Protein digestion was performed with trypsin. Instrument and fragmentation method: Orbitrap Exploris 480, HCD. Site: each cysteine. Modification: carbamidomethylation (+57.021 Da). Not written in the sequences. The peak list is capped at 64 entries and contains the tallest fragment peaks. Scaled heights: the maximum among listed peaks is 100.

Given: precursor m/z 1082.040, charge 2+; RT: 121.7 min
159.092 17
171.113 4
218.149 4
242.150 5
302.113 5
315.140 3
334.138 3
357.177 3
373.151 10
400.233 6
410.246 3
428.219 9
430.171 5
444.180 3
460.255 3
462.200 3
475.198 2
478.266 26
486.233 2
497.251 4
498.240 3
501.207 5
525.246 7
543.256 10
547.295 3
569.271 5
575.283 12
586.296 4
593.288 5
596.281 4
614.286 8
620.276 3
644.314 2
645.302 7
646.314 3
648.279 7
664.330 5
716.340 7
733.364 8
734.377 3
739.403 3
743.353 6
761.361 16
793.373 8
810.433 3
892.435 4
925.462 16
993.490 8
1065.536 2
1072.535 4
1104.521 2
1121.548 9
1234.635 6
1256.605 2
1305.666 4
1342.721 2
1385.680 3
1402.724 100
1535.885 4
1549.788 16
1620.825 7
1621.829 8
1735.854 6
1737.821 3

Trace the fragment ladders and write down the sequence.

Precursor m/z 1082.040 at 2+ works out to 2162.065 Da neutral mass.

y ions in order from the C-terminus, measured from water plus a proton (19.018):
y2 218.149: +199.131 = a gap (could be A + K, in either order)
y4 478.266: +260.117 = a gap (could be L/I + M(+15.99), or P + Y, in either order)
y5 593.288: +115.022 = D
y6 664.330: +71.042 = A
y7 793.373: +129.043 = E
y8 892.435: +99.062 = V
y9 993.490: +101.055 = T
y10 1121.548: +128.058 = Q
y11 1234.635: +113.087 = L/I
y12 1305.666: +71.031 = A
y13 1402.724: +97.058 = P
y14 1549.788: +147.064 = F
y15 1620.825: +71.037 = A
y16 1735.854: +115.029 = D
Last y ion to whole peptide (MH+): 427.22 = residues left unassigned

Reading the b ions from the N-terminus, with a proton (1.007) as the start:
b2 171.113: +170.106 = a gap (could be A + V, or G + L/I, in either order)
b3 242.150: +71.037 = A
b5 543.256: +301.106 = a gap (could be D + W, in either order)
b7 761.361: +218.105 = a gap (could be A + F, in either order)

The complement of y 1735.854 lies 186.08 from b 242.150: W

These steps get as far as <gap 170.106>AWDAFPALQTVEAD<gap 260.117><gap 199.131>, leaving the gaps open. I and L are not distinguished.

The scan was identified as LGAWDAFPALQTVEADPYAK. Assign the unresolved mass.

170.106 = LG (calculated 170.106)
260.117 = PY (calculated 260.116)
199.131 = AK (calculated 199.132)
Its calculated mass is 2162.068 Da, and the precursor gives 2162.065.

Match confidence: secure
Marked peaks: 159.092: imm(W), 171.113: b2, 218.149: y2, 242.150: b3, 302.113: internal WD, 334.138: internal DAF, 373.151: internal AWD, 430.171: internal GAWD, 460.255: y4-H2O, 478.266: y4, 525.246: b5-H2O, 543.256: b5, 575.283: y5-H2O, 593.288: y5, 596.281: b6-H2O, 646.314: y6-H2O, 664.330: y6, 733.364: a7, 743.353: b7-H2O, 761.361: b7, 793.373: y7, 892.435: y8, 993.490: y9, 1104.521: y10-NH3, 1121.548: y10, 1234.635: y11, 1305.666: y12, 1402.724: y13, 1549.788: y14, 1620.825: y15, 1621.829: y15 iso1, 1735.854: y16